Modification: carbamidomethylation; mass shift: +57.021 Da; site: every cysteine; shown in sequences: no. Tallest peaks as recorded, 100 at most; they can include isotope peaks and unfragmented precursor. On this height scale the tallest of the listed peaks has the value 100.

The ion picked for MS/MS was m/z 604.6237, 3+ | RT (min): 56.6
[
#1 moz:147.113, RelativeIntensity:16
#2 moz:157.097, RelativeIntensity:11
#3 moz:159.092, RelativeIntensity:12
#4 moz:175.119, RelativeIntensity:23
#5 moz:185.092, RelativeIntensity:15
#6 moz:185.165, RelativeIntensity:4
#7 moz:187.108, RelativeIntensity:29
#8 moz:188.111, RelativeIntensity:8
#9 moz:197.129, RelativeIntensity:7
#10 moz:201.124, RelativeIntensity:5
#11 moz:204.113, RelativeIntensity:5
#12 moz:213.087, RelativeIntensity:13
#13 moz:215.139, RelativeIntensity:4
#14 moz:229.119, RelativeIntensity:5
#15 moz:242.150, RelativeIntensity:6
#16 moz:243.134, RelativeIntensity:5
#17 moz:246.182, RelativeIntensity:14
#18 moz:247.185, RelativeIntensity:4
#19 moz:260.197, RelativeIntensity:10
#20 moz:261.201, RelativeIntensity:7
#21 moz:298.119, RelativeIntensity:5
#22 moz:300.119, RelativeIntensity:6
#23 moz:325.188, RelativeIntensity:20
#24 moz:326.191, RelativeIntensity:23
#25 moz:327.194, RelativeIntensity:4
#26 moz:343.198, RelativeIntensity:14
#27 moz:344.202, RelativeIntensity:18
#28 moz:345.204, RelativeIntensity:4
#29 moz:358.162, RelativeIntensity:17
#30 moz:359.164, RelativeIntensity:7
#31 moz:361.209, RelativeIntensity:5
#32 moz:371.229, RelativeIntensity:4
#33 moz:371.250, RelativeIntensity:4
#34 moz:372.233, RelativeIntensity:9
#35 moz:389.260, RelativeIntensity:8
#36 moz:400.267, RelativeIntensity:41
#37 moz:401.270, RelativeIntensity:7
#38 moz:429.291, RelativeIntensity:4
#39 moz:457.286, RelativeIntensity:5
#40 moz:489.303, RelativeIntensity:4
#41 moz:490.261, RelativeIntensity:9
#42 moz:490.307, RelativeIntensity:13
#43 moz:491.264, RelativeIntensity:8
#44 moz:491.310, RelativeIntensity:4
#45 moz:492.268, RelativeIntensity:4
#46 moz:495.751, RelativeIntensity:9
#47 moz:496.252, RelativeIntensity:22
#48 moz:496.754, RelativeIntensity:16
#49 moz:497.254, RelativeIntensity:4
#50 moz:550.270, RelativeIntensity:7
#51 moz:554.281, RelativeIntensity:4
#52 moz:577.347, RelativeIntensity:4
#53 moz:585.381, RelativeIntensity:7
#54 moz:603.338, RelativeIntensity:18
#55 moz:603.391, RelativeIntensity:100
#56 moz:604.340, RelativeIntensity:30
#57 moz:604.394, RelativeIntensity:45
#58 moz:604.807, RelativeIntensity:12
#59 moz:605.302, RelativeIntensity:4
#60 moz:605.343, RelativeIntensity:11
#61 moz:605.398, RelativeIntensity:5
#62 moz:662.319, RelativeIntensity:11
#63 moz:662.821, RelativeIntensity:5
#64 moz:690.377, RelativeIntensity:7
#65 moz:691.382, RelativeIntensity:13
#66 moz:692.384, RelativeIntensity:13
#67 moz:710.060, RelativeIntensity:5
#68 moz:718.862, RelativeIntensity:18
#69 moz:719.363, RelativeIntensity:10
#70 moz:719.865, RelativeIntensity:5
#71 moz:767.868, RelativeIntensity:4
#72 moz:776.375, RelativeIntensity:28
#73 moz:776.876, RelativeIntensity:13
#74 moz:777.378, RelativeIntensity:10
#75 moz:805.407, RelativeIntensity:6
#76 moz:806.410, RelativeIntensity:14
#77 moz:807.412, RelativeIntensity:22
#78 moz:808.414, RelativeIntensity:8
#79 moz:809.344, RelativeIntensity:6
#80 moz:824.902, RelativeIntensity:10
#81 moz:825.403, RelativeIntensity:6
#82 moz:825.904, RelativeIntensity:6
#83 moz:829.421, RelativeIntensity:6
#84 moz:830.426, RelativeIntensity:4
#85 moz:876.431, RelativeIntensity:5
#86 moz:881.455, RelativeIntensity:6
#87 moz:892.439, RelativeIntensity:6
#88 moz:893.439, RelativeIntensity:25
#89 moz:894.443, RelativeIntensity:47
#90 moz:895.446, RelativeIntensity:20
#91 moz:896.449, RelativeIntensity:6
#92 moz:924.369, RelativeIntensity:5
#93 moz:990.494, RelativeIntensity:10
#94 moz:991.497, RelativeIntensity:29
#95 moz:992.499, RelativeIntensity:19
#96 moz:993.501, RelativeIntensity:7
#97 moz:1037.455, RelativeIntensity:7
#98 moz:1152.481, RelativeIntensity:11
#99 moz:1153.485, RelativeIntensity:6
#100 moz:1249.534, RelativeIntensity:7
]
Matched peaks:
400.27  y(3)
776.38  y(13)²⁺
175.12  y(1)
718.86  y(12)²⁺
776.88  y(13)²⁺ isotope
662.32  y(11)²⁺
719.36  y(12)²⁺ isotope
824.90  y(14)²⁺
777.38  y(13)²⁺ 2nd isotope
550.27  y(14)³⁺
401.27  y(3) isotope
825.40  y(14)²⁺ isotope
825.90  y(14)²⁺ 2nd isotope
719.87  y(12)²⁺ 2nd isotope
662.82  y(11)²⁺ isotope
767.87  y(13)-NH3²⁺
554.28  y(9)²⁺
Peptide: YPDLDTYSEGRDPKR (99%)
PTMs: none; Molecular formula: C78H118N22O28; Calculated mass: 1810.8486 Da; Matched intensity: 18%; Bonds covered: 7 of 14; Species: Fusobacterium nucleatum; Stretches of unproven order: D5-T6, Y7-D12, P13-K14

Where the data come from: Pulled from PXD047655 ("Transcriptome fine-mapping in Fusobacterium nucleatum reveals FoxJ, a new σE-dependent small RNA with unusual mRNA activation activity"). The sample analysed here came from Fusobacterium nucleatum subsp. nucleatum ATCC 23726. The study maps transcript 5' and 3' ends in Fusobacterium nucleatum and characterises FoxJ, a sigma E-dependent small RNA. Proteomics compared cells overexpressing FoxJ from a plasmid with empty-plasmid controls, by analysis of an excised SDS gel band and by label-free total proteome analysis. Recorded for this sample: strain: ATCC 23726; material: cells; genome: NZ_CP028109.1. The proteins were cleaved with trypsin. Acquisition details: instrument Orbitrap Fusion, fragmentation HCD.